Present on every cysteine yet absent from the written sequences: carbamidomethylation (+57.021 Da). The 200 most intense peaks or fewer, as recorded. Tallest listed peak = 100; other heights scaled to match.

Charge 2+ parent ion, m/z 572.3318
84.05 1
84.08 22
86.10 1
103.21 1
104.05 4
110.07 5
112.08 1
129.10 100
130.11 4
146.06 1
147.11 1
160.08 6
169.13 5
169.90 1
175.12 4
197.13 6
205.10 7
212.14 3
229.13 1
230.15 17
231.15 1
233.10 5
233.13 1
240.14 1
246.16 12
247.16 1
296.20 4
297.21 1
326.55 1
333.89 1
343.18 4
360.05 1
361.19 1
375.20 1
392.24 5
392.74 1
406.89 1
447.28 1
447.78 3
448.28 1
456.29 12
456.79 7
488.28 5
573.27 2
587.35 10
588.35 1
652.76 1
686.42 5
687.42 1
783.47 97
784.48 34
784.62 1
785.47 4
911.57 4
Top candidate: MTKPVVIEAR
Estimated confidence: 99%
Molecular formula: C50H90N14O14S
Calculated mass: 1142.6482 Da
Precursor mass error: +0.8 ppm
Matched intensity: 68%
Backbone bonds with an ion: 8 of 9
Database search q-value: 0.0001
Order taken from the database: M1-T2
Assignments: y1 175.12, y2 246.16, y3 375.20, y4 488.28, y5 587.35, y6 686.42, y7 783.47, y7²⁺ 392.24, y8 911.57, y8²⁺ 456.29, b2 233.10, b3 361.19, y2-NH3 229.13, y8-H2O²⁺ 447.28, y8-NH3²⁺ 447.78, b3-H2O 343.18, a2 205.10, internal PV-CO 169.13, internal PV 197.13, internal TK-H2O 212.14, internal TK 230.15, internal PVV 296.20, Imm-E-H2O 84.05, Imm-K-NH3 84.08, Imm-L/I 86.10, Imm-M 104.05, internal TK iso1 231.15, y2 iso1 247.16, internal PVV iso1 297.21, y7²⁺ iso1 392.74, y8-NH3²⁺ iso1 448.28, y8²⁺ iso1 456.79, y6 iso1 687.42, y7 iso1 784.48

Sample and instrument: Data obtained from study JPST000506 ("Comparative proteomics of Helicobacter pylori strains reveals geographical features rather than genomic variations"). Protein cleavage by trypsin.